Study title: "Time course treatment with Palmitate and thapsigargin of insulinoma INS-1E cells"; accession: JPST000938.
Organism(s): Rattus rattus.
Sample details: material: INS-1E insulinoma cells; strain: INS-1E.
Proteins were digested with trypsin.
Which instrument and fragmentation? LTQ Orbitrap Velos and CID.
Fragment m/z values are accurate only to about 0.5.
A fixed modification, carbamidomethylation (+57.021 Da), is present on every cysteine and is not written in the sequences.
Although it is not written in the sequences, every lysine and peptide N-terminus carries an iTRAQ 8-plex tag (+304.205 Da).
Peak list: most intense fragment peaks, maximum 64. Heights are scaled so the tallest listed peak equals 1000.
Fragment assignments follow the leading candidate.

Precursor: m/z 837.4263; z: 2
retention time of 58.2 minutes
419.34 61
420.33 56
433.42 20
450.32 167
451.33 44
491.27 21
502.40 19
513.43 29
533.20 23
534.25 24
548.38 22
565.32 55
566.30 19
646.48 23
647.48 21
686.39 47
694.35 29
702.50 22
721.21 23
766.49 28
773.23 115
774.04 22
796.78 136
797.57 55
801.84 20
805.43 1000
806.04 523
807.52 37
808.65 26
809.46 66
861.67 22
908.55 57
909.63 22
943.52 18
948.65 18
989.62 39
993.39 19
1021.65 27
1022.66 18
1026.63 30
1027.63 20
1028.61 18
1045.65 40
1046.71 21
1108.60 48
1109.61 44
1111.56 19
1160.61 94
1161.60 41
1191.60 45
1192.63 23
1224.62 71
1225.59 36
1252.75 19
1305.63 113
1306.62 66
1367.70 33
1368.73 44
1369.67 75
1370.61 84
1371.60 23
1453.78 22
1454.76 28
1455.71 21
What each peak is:
* 450.32 = y3+ +FQR
* 565.32 = y4+ +D
* 694.35 = y5+ +E
* 807.52 = y6+ +L
* 908.55 = y7+ +T
* 1021.65 = y8+ +L
* 1108.60 = y9+ +S
* 419.34 = b1+ +N
* 766.49 = b4+ +M[Oxidation]SL
* 1109.61 = b7+ +TLE
* 1224.62 = b8+ +D
* 451.33 = y3+ isotope
* 909.63 = y7+ isotope
* 1022.66 = y8+ isotope
* 1225.59 = b8+ isotope
Sequences that fit:
  NM[Oxidation]SLTLEDFQR - 0.90
PTMs: oxidation on M2; Calculated monoisotopic mass: 1672.8397 Da; Precursor error: -1.0 ppm; Explained intensity: 18%; Backbone bonds with an ion: 8 of 10; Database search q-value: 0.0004; Protein: Ankyrin repeat domain containing 50 (Ankrd50, F1LWB9); Protein positions: 377-387; Residues the ladder does not order: F9-R11